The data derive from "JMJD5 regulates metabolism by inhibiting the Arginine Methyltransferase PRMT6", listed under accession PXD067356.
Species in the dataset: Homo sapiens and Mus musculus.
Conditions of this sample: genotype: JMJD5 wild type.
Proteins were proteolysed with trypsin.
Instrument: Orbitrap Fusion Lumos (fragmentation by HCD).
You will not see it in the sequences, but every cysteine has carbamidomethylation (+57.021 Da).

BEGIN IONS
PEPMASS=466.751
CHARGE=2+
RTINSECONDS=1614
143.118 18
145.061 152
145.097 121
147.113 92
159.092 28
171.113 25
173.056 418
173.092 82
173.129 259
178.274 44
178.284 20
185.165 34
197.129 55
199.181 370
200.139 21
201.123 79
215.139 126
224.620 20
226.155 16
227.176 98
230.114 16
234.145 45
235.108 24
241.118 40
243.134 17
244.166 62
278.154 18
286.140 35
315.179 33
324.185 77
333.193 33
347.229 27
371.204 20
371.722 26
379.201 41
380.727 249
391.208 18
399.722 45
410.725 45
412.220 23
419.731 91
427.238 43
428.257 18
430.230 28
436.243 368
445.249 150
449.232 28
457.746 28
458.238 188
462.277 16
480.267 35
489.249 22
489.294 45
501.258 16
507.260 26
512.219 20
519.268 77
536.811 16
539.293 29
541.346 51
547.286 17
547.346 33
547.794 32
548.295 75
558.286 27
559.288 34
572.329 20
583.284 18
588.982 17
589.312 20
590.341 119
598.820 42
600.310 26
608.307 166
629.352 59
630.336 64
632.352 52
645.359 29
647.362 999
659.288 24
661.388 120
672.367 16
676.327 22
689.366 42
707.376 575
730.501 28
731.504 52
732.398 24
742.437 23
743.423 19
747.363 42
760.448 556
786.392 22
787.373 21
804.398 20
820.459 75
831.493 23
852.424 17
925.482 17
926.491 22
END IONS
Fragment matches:
143.12	internal-IG-CO
145.06	a(1)
147.11	y(1)
159.09	imm. W
171.11	internal-IG
173.06	b(1)
286.14	b(2)
315.18	y(5)-H2O++
324.19	y(5)++
333.19	y(2)
371.72	y(6)-H2O++
380.73	y(6)++
457.75	precursor-H2O++
458.24	precursor-NH3++
489.29	y(3)
501.26	internal-GTRW
572.33	y(4)-H2O
583.28	b(5)-NH3
590.34	y(4)
600.31	b(5)
629.35	y(5)-H2O
630.34	y(5)-NH3
647.36	y(5)
742.44	y(6)-H2O
743.42	y(6)-NH3
760.45	y(6)
786.39	b(6)
Possible identities:
#1 (+43.01)-EIGTRWK	85%
Elemental formula: C41H65N13O12
Matched intensity: 43%
Bond coverage: 6 of 6
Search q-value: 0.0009
From protein: Ubiquitin carboxyl-terminal hydrolase 53 (USP53, Q70EK8)
Protein positions: 324-330
Protein's organism: Homo sapiens